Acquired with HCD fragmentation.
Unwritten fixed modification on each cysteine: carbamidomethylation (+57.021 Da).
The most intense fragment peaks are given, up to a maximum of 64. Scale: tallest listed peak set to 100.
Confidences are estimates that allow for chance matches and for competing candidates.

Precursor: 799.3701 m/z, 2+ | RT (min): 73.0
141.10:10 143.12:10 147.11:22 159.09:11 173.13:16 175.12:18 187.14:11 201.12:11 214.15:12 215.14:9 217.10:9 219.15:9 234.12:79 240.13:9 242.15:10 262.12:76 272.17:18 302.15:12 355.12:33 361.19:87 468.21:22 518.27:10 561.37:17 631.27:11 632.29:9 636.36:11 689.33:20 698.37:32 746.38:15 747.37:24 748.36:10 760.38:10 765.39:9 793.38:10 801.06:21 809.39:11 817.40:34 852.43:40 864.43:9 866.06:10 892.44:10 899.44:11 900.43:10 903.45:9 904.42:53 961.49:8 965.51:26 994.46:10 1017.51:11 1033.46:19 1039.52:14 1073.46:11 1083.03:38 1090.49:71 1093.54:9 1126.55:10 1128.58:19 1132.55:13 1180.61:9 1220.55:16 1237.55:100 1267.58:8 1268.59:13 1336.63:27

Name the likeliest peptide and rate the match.
NFVFGQ(+0.98)SGAGNNWAK
Conf.: confident, 99%

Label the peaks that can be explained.
- 147.11: y1
- 159.09: Imm-W
- 201.12: y2-17
- 234.12: a2
- 262.12: b2
- 361.19: b3
- 518.27: y4
- 689.33: y6
- 760.38: y7
- 817.40: y8
- 904.42: y9
- 1033.46: y10
- 1073.46: y11-17
- 1090.49: y11
- 1237.55: y12
- 1336.63: y13

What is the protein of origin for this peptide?
Tubulin beta-4A chain (TUBB4A, P04350), residues 89 to 103 (other genes whose proteins hold it: 4).

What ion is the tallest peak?
The peak at m/z 1237.55 comes from y12, that is, the last 12 residues (FGQSGAGNNWAK), charge 1+.